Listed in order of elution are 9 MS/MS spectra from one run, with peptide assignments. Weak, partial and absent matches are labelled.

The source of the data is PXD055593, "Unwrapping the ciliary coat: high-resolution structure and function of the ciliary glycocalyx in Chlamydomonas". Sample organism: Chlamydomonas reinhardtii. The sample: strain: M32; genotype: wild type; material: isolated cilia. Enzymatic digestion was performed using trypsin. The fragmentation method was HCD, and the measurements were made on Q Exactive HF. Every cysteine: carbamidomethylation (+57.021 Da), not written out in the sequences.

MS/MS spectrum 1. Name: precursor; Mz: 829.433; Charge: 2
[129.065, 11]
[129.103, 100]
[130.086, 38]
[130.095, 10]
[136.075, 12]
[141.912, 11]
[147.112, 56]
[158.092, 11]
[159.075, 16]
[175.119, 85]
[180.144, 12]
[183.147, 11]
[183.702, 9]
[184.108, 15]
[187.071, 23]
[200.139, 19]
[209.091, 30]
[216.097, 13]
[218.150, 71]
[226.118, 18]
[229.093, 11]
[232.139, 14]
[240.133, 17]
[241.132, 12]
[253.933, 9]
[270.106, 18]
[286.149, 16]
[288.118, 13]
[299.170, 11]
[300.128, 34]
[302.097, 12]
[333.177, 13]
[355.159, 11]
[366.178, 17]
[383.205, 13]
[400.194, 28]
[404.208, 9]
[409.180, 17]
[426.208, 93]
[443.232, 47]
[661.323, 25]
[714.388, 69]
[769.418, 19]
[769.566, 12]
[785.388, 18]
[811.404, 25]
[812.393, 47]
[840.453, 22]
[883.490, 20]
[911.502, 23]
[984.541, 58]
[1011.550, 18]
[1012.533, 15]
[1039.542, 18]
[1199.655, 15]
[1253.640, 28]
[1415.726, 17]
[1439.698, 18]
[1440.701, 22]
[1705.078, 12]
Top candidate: RLEELQAAQVDADAK at M+1
P(correct): 0.99
Molecular formula: C69H117N21O26 | Theoretical neutral mass: 1655.8479 Da | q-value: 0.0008 | Taxon: Chlamydomonas reinhardtii
Ion assignments:
[129.065, 11] <?>
[129.103, 100] <y1-H2O>
[130.086, 38] <y1-NH3>
[130.095, 10] <?>
[136.075, 12] <?>
[141.912, 11] <?>
[147.112, 56] <y1>
[158.092, 11] <?>
[159.075, 16] <?>
[175.119, 85] <?>
[180.144, 12] <?>
[183.147, 11] <?>
[183.702, 9] <?>
[184.108, 15] <?>
[187.071, 23] <?>
[200.139, 19] <y2-H2O>
[209.091, 30] <?>
[216.097, 13] <?>
[218.150, 71] <y2>
[226.118, 18] <?>
[229.093, 11] <?>
[232.139, 14] <?>
[240.133, 17] <?>
[241.132, 12] <?>
[253.933, 9] <?>
[270.106, 18] <?>
[286.149, 16] <?>
[288.118, 13] <?>
[299.170, 11] <int. AQV>
[300.128, 34] <?>
[302.097, 12] <int. DAD>
[333.177, 13] <y3>
[355.159, 11] <?>
[366.178, 17] <?>
[383.205, 13] <?>
[400.194, 28] <y8-H2O(2+)>
[404.208, 9] <y4>
[409.180, 17] <?>
[426.208, 93] <?>
[443.232, 47] <?>
[661.323, 25] <?>
[714.388, 69] <?>
[769.418, 19] <b6>
[769.566, 12] <?>
[785.388, 18] <?>
[811.404, 25] <?>
[812.393, 47] <?>
[840.453, 22] <b7>
[883.490, 20] <a8>
[911.502, 23] <b8>
[984.541, 58] <?>
[1011.550, 18] <a9>
[1012.533, 15] <?>
[1039.542, 18] <b9>
[1199.655, 15] <?>
[1253.640, 28] <b11>
[1415.726, 17] <?>
[1439.698, 18] <b13>
[1440.701, 22] <b13 isotope>
[1705.078, 12] <?>

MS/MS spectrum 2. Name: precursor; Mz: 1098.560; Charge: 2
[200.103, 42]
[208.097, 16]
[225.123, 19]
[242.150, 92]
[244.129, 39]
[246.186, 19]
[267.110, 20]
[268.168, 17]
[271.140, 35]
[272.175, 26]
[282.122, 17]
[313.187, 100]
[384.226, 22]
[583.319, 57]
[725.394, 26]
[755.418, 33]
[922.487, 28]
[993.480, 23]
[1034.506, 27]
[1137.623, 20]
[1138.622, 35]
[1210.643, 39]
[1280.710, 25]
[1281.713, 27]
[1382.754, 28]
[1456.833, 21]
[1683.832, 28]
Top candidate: LQAAQDDATAAAAGLTAAHEAVK at M+2
P(correct): 0.65
Other candidates: LQAAQ(+0.98)DDATAAAAGLTAAHEAVK at M+1 [0.25]
The extra dalton could be deamidation or an isotope peak.
Taxon: Chlamydomonas reinhardtii
Ion assignments under the best match:
[200.103, 42] <int. QA>
[208.097, 16] <?>
[225.123, 19] <b2-NH3>
[242.150, 92] <b2>
[244.129, 39] <int. ATA>
[246.186, 19] <?>
[267.110, 20] <int. HE>
[268.168, 17] <?>
[271.140, 35] <int. QAA>
[272.175, 26] <?>
[282.122, 17] <?>
[313.187, 100] <b3>
[384.226, 22] <b4>
[583.319, 57] <y5>
[725.394, 26] <y7>
[755.418, 33] <?>
[922.487, 28] <?>
[993.480, 23] <?>
[1034.506, 27] <?>
[1137.623, 20] <?>
[1138.622, 35] <y12>
[1210.643, 39] <?>
[1280.710, 25] <y14>
[1281.713, 27] <y14 isotope>
[1382.754, 28] <?>
[1456.833, 21] <?>
[1683.832, 28] <?>

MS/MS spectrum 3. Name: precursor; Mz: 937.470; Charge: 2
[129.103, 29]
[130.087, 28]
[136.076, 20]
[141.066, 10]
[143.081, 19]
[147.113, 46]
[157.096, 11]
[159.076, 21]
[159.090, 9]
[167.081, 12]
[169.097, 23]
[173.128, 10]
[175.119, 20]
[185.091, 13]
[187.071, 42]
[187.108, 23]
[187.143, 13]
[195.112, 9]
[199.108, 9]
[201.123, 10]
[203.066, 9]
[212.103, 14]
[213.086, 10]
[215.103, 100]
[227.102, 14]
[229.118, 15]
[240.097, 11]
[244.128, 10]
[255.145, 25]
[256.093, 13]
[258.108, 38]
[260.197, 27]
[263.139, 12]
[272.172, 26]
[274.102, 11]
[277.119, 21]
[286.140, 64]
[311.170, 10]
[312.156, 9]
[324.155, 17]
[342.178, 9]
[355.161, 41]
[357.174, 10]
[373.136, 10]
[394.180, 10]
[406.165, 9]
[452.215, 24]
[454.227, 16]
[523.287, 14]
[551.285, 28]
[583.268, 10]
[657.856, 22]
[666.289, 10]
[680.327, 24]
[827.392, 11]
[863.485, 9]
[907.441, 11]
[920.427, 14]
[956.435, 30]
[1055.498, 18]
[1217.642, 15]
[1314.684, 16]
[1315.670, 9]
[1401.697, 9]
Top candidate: VDAADSPPEQVEFEVIK at M+1
P(correct): 0.99
Molecular formula: C83H129N19O30 | Theoretical neutral mass: 1871.9153 Da | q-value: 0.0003 | Taxon: Chlamydomonas reinhardtii
Ion assignments:
[129.103, 29] <y1-H2O>
[130.087, 28] <y1-NH3>
[136.076, 20] <?>
[141.066, 10] <?>
[143.081, 19] <?>
[147.113, 46] <y1>
[157.096, 11] <?>
[159.076, 21] <?>
[159.090, 9] <?>
[167.081, 12] <?>
[169.097, 23] <?>
[173.128, 10] <?>
[175.119, 20] <?>
[185.091, 13] <?>
[187.071, 42] <?>
[187.108, 23] <a2>
[187.143, 13] <?>
[195.112, 9] <?>
[199.108, 9] <?>
[201.123, 10] <?>
[203.066, 9] <?>
[212.103, 14] <?>
[213.086, 10] <?>
[215.103, 100] <b2>
[227.102, 14] <?>
[229.118, 15] <?>
[240.097, 11] <?>
[244.128, 10] <?>
[255.145, 25] <?>
[256.093, 13] <int. ADS-H2O>
[258.108, 38] <int. DAA>
[260.197, 27] <y2>
[263.139, 12] <?>
[272.172, 26] <?>
[274.102, 11] <int. ADS>
[277.119, 21] <?>
[286.140, 64] <b3>
[311.170, 10] <?>
[312.156, 9] <?>
[324.155, 17] <int. PPE>
[342.178, 9] <?>
[355.161, 41] <int. PEQ>
[357.174, 10] <b4>
[373.136, 10] <int. DAAD>
[394.180, 10] <?>
[406.165, 9] <?>
[452.215, 24] <int. PPEQ>
[454.227, 16] <int. PEQV>
[523.287, 14] <?>
[551.285, 28] <int. PPEQV>
[583.268, 10] <int. PEQVE>
[657.856, 22] <y11(2+)>
[666.289, 10] <?>
[680.327, 24] <int. PPEQVE>
[827.392, 11] <?>
[863.485, 9] <y7>
[907.441, 11] <?>
[920.427, 14] <?>
[956.435, 30] <?>
[1055.498, 18] <?>
[1217.642, 15] <y10>
[1314.684, 16] <y11>
[1315.670, 9] <?>
[1401.697, 9] <?>

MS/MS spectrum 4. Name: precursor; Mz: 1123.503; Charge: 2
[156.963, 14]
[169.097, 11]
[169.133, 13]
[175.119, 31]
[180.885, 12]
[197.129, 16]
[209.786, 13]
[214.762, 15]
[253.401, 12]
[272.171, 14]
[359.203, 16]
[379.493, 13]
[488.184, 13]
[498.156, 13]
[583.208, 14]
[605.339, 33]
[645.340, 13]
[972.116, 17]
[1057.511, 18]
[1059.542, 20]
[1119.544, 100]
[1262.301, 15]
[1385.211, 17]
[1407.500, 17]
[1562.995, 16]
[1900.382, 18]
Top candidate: VPTCENYFDPGASSDVFPSR at M+1
P(correct): 0.85
Other candidates: VPTCEN(+0.98)YFDPGASSDVFPSR [0.05]
The extra dalton could be deamidation or an isotope peak.
Molecular formula: C98H141N25O34S | Theoretical neutral mass: 2243.9793 Da | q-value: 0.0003 | Taxon: Chlamydomonas reinhardtii
Ion assignments under the best match:
[156.963, 14] <?>
[169.097, 11] <?>
[169.133, 13] <a2>
[175.119, 31] <y1>
[180.885, 12] <?>
[197.129, 16] <b2>
[209.786, 13] <?>
[214.762, 15] <?>
[253.401, 12] <?>
[272.171, 14] <?>
[359.203, 16] <y3>
[379.493, 13] <?>
[488.184, 13] <int. PTCE>
[498.156, 13] <?>
[583.208, 14] <?>
[605.339, 33] <y5>
[645.340, 13] <?>
[972.116, 17] <?>
[1057.511, 18] <?>
[1059.542, 20] <?>
[1119.544, 100] <y11>
[1262.301, 15] <?>
[1385.211, 17] <?>
[1407.500, 17] <?>
[1562.995, 16] <?>
[1900.382, 18] <?>

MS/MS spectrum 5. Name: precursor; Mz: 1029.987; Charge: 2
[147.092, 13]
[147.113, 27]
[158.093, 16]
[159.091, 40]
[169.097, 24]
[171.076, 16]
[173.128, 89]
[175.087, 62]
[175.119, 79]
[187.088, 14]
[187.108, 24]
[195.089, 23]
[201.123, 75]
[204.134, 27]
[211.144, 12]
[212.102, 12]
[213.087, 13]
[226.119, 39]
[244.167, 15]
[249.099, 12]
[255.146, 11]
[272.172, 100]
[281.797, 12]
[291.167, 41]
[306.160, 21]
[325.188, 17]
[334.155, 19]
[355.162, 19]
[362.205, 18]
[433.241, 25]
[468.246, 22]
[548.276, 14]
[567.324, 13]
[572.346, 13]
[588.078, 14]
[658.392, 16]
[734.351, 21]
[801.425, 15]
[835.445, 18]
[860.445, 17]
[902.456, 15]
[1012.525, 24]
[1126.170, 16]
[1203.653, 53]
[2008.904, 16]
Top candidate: SLVSGSDDSTLYVWDAASGK at M+1
P(correct): 0.90
Molecular formula: C89H136N22O34 | Theoretical neutral mass: 2056.9589 Da | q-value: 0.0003 | Taxon: Chlamydomonas reinhardtii
Ion assignments:
[147.092, 13] <?>
[147.113, 27] <y1>
[158.093, 16] <?>
[159.091, 40] <W immonium>
[169.097, 24] <?>
[171.076, 16] <?>
[173.128, 89] <a2>
[175.087, 62] <?>
[175.119, 79] <?>
[187.088, 14] <?>
[187.108, 24] <y2-NH3>
[195.089, 23] <?>
[201.123, 75] <b2>
[204.134, 27] <y2>
[211.144, 12] <?>
[212.102, 12] <?>
[213.087, 13] <?>
[226.119, 39] <?>
[244.167, 15] <?>
[249.099, 12] <?>
[255.146, 11] <?>
[272.172, 100] <?>
[281.797, 12] <?>
[291.167, 41] <y3>
[306.160, 21] <?>
[325.188, 17] <?>
[334.155, 19] <?>
[355.162, 19] <?>
[362.205, 18] <y4>
[433.241, 25] <y5>
[468.246, 22] <?>
[548.276, 14] <?>
[567.324, 13] <?>
[572.346, 13] <?>
[588.078, 14] <?>
[658.392, 16] <?>
[734.351, 21] <y7>
[801.425, 15] <?>
[835.445, 18] <?>
[860.445, 17] <?>
[902.456, 15] <?>
[1012.525, 24] <?>
[1126.170, 16] <?>
[1203.653, 53] <?>
[2008.904, 16] <?>

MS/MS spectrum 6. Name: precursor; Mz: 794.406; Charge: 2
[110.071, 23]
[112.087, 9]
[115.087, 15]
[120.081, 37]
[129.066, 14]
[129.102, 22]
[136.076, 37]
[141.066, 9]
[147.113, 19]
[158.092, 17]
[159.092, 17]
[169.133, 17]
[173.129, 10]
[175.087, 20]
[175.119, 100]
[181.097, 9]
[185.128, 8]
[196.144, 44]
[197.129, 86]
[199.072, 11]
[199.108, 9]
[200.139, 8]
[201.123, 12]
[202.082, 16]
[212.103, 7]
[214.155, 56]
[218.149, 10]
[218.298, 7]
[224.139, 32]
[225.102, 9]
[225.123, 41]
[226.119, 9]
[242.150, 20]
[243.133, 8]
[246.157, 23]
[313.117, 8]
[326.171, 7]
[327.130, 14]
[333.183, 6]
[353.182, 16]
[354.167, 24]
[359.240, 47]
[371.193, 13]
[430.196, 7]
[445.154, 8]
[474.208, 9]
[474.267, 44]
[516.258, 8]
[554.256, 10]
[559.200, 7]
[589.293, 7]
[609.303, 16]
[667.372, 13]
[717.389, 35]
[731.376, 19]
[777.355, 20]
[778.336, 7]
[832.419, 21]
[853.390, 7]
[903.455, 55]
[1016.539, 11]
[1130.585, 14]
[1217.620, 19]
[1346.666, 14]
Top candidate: QLESNIADKDDALR
P(correct): 0.99
Molecular formula: C65H110N20O26 | Theoretical neutral mass: 1586.7900 Da | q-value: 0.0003 | Taxon: Chlamydomonas reinhardtii | Peptide ends: one end was not made by the enzyme
Ion assignments:
[110.071, 23] <?>
[112.087, 9] <R-NH3 immonium>
[115.087, 15] <?>
[120.081, 37] <?>
[129.066, 14] <?>
[129.102, 22] <?>
[136.076, 37] <?>
[141.066, 9] <?>
[147.113, 19] <?>
[158.092, 17] <y1-NH3>
[159.092, 17] <?>
[169.133, 17] <?>
[173.129, 10] <?>
[175.087, 20] <?>
[175.119, 100] <y1>
[181.097, 9] <?>
[185.128, 8] <int. IA>
[196.144, 44] <?>
[197.129, 86] <?>
[199.072, 11] <?>
[199.108, 9] <?>
[200.139, 8] <?>
[201.123, 12] <?>
[202.082, 16] <int. SN>
[212.103, 7] <?>
[214.155, 56] <a2>
[218.149, 10] <?>
[218.298, 7] <?>
[224.139, 32] <b2-H2O>
[225.102, 9] <?>
[225.123, 41] <b2-NH3>
[226.119, 9] <?>
[242.150, 20] <b2>
[243.133, 8] <int. LE>
[246.157, 23] <?>
[313.117, 8] <?>
[326.171, 7] <?>
[327.130, 14] <?>
[333.183, 6] <?>
[353.182, 16] <b3-H2O>
[354.167, 24] <b3-NH3>
[359.240, 47] <y3>
[371.193, 13] <b3>
[430.196, 7] <int. ADKD>
[445.154, 8] <?>
[474.208, 9] <?>
[474.267, 44] <y4>
[516.258, 8] <?>
[554.256, 10] <b5-H2O>
[559.200, 7] <?>
[589.293, 7] <y5>
[609.303, 16] <?>
[667.372, 13] <?>
[717.389, 35] <y6>
[731.376, 19] <?>
[777.355, 20] <?>
[778.336, 7] <?>
[832.419, 21] <y7>
[853.390, 7] <?>
[903.455, 55] <y8>
[1016.539, 11] <y9>
[1130.585, 14] <y10>
[1217.620, 19] <y11>
[1346.666, 14] <y12>

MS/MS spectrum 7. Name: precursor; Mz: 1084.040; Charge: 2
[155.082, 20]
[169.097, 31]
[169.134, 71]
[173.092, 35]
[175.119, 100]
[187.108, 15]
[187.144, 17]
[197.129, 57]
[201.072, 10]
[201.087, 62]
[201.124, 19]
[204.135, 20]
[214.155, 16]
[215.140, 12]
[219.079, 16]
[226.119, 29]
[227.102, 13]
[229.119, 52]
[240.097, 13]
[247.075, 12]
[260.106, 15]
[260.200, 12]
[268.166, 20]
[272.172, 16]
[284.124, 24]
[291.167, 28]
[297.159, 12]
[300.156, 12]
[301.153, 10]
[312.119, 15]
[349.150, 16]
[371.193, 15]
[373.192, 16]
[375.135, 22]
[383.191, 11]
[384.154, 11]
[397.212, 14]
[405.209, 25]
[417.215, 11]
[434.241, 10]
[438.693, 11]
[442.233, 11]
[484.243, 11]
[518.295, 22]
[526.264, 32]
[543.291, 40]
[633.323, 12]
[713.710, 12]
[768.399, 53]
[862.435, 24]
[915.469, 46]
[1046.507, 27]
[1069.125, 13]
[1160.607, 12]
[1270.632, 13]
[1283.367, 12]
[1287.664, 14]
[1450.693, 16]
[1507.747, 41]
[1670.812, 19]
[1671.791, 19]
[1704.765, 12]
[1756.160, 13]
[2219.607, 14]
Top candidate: LDAPVYGYQLMFPQPGVDR at M+1
P(correct): 0.99
Molecular formula: C100H148N24O28S | Theoretical neutral mass: 2165.0616 Da | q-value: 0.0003 | Taxon: Chlamydomonas reinhardtii
Ion assignments:
[155.082, 20] <?>
[169.097, 31] <?>
[169.134, 71] <?>
[173.092, 35] <?>
[175.119, 100] <y1>
[187.108, 15] <?>
[187.144, 17] <?>
[197.129, 57] <?>
[201.072, 10] <?>
[201.087, 62] <?>
[201.124, 19] <a2>
[204.135, 20] <?>
[214.155, 16] <?>
[215.140, 12] <?>
[219.079, 16] <?>
[226.119, 29] <?>
[227.102, 13] <?>
[229.119, 52] <b2>
[240.097, 13] <?>
[247.075, 12] <?>
[260.106, 15] <?>
[260.200, 12] <?>
[268.166, 20] <int. APV>
[272.172, 16] <?>
[284.124, 24] <int. DAP>
[291.167, 28] <?>
[297.159, 12] <?>
[300.156, 12] <b3>
[301.153, 10] <?>
[312.119, 15] <?>
[349.150, 16] <int. GYQ>
[371.193, 15] <?>
[373.192, 16] <int. QLM>
[375.135, 22] <?>
[383.191, 11] <int. DAPV>
[384.154, 11] <int. YGY>
[397.212, 14] <b4>
[405.209, 25] <?>
[417.215, 11] <int. PVYG>
[434.241, 10] <?>
[438.693, 11] <?>
[442.233, 11] <?>
[484.243, 11] <?>
[518.295, 22] <?>
[526.264, 32] <y5-NH3>
[543.291, 40] <y5>
[633.323, 12] <?>
[713.710, 12] <?>
[768.399, 53] <y7>
[862.435, 24] <?>
[915.469, 46] <y8>
[1046.507, 27] <y9>
[1069.125, 13] <?>
[1160.607, 12] <?>
[1270.632, 13] <y11-NH3>
[1283.367, 12] <?>
[1287.664, 14] <y11>
[1450.693, 16] <y12>
[1507.747, 41] <y13>
[1670.812, 19] <y14>
[1671.791, 19] <?>
[1704.765, 12] <?>
[1756.160, 13] <?>
[2219.607, 14] <?>

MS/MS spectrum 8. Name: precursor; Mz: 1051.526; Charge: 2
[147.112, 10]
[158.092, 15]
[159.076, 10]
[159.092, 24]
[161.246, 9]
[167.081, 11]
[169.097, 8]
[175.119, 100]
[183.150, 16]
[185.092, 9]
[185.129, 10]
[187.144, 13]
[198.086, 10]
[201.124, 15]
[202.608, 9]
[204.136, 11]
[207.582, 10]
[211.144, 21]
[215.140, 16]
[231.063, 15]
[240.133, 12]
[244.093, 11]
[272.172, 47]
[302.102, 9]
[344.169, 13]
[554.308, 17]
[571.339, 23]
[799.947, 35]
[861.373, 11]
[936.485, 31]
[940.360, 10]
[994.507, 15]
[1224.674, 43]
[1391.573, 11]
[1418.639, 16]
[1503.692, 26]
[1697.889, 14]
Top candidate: DDASDAFRPGEGSLLPLWR
P(correct): 0.90
Molecular formula: C93H140N26O30 | Theoretical neutral mass: 2101.0229 Da | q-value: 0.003 | Peptide ends: one end was not made by the enzyme
Ion assignments:
[147.112, 10] <?>
[158.092, 15] <y1-NH3>
[159.076, 10] <int. AS>
[159.092, 24] <W immonium>
[161.246, 9] <?>
[167.081, 11] <?>
[169.097, 8] <?>
[175.119, 100] <y1>
[183.150, 16] <int. LP-CO>
[185.092, 9] <?>
[185.129, 10] <?>
[187.144, 13] <?>
[198.086, 10] <?>
[201.124, 15] <int. SL>
[202.608, 9] <?>
[204.136, 11] <?>
[207.582, 10] <?>
[211.144, 21] <int. LP>
[215.140, 16] <?>
[231.063, 15] <b2>
[240.133, 12] <?>
[244.093, 11] <int. GEG>
[272.172, 47] <?>
[302.102, 9] <b3>
[344.169, 13] <y2-NH3>
[554.308, 17] <y4-NH3>
[571.339, 23] <y4>
[799.947, 35] <y14(2+)>
[861.373, 11] <?>
[936.485, 31] <y17(2+)>
[940.360, 10] <?>
[994.507, 15] <?>
[1224.674, 43] <y11>
[1391.573, 11] <?>
[1418.639, 16] <b14>
[1503.692, 26] <?>
[1697.889, 14] <?>

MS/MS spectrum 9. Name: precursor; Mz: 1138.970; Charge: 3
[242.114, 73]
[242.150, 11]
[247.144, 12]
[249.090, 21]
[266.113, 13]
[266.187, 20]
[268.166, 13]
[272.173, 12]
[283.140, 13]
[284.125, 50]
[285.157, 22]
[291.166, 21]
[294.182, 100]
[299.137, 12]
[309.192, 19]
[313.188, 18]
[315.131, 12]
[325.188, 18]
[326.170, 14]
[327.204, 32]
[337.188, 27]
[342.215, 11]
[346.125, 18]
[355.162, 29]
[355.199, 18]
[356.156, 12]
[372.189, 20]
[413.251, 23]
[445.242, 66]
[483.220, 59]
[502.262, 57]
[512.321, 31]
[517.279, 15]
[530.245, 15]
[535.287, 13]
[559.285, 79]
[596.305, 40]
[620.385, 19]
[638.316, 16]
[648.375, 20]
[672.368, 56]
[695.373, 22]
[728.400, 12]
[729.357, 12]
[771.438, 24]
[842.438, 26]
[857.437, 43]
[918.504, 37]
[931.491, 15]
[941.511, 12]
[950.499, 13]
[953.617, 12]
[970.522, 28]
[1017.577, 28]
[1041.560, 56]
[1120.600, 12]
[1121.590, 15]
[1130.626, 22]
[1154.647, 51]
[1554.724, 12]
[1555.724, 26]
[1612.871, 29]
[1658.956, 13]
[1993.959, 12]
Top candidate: KAAAAVSEEIALPPVPGSLPADAQIVFVLGGPGSGK at M+1
P(correct): 0.90
Molecular formula: C155H253N39O47 | Theoretical neutral mass: 3412.8606 Da | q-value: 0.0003 | Taxon: Chlamydomonas reinhardtii
Ion assignments:
[242.114, 73] <int. PGS>
[242.150, 11] <int. QI>
[247.144, 12] <int. VF>
[249.090, 21] <?>
[266.113, 13] <?>
[266.187, 20] <?>
[268.166, 13] <?>
[272.173, 12] <?>
[283.140, 13] <?>
[284.125, 50] <int. PAD>
[285.157, 22] <int. AAAA>
[291.166, 21] <y3>
[294.182, 100] <int. PPV>
[299.137, 12] <int. GPGS>
[309.192, 19] <?>
[313.188, 18] <int. AQI>
[315.131, 12] <int. DAQ>
[325.188, 18] <b4-NH3>
[326.170, 14] <?>
[327.204, 32] <int. VLGG>
[337.188, 27] <?>
[342.215, 11] <b4>
[346.125, 18] <int. SEE>
[355.162, 29] <int. PADA>
[355.199, 18] <int. PGSL>
[356.156, 12] <?>
[372.189, 20] <?>
[413.251, 23] <b5>
[445.242, 66] <y5>
[483.220, 59] <int. PADAQ>
[502.262, 57] <y6>
[512.321, 31] <b6>
[517.279, 15] <?>
[530.245, 15] <?>
[535.287, 13] <int. PPVPGS>
[559.285, 79] <y7>
[596.305, 40] <int. PADAQI>
[620.385, 19] <?>
[638.316, 16] <?>
[648.375, 20] <?>
[672.368, 56] <y8>
[695.373, 22] <?>
[728.400, 12] <b8>
[729.357, 12] <?>
[771.438, 24] <y9>
[842.438, 26] <?>
[857.437, 43] <b9>
[918.504, 37] <y10>
[931.491, 15] <?>
[941.511, 12] <b20-NH3(2+)>
[950.499, 13] <?>
[953.617, 12] <?>
[970.522, 28] <b10>
[1017.577, 28] <y11>
[1041.560, 56] <b11>
[1120.600, 12] <?>
[1121.590, 15] <?>
[1130.626, 22] <y24(2+)>
[1154.647, 51] <b12>
[1554.724, 12] <?>
[1555.724, 26] <?>
[1612.871, 29] <y17>
[1658.956, 13] <?>
[1993.959, 12] <?>